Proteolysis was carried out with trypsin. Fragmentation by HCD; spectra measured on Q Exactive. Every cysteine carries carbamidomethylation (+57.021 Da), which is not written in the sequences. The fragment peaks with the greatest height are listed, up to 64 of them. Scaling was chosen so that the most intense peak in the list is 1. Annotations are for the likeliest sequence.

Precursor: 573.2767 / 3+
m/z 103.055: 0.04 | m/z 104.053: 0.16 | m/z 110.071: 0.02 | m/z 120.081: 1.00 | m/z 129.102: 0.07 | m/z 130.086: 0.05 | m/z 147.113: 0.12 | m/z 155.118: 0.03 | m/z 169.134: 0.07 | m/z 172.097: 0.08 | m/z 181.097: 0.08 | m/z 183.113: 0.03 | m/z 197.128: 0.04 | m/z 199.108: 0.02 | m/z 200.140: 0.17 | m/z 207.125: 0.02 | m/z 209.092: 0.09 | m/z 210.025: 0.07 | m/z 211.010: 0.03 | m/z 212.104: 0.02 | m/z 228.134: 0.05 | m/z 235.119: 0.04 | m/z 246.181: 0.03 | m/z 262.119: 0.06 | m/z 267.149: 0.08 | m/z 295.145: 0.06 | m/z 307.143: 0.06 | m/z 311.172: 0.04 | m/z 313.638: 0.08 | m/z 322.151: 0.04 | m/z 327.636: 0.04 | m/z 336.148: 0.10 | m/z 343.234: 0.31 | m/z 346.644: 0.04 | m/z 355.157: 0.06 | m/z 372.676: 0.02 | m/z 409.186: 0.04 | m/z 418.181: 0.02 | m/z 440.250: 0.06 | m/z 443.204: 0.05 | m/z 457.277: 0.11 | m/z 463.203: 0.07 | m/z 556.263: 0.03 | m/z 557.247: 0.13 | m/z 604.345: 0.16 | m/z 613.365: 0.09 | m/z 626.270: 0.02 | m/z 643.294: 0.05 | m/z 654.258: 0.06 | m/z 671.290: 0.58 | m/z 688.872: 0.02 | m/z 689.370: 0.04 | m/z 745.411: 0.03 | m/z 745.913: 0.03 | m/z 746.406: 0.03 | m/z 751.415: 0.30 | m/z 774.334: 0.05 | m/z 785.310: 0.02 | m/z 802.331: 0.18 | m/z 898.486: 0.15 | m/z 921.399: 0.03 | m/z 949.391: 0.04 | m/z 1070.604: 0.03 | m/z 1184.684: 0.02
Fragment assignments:
104.053	immonium M
110.071	immonium H
120.081	immonium F
129.102	y1-H2O+
130.086	y1-NH3+
147.113	y1+
169.134	int. PV-CO
197.128	int. PV
199.108	a2+
207.125	int. PH-CO
209.092	b2-H2O+
212.104	int. NP
235.119	int. PH
246.181	y2+
262.119	int. FN
267.149	int. FF-CO
295.145	int. FF
311.172	int. NPV
336.148	b6-H2O++
343.234	y3+
409.186	int. FFN
440.250	y4-NH3+
443.204	b4-H2O+
457.277	y4+
463.203	int. PHNN
557.247	b5-H2O+
604.345	y5+
671.290	b6-H2O+
751.415	y6+
802.331	b7-H2O+
898.486	y7+
949.391	b8-H2O+
Proposed peptide: EPPHNNMFFFNPVK (almost certain)
Error: +0.0 ppm | Matched intensity: 74% | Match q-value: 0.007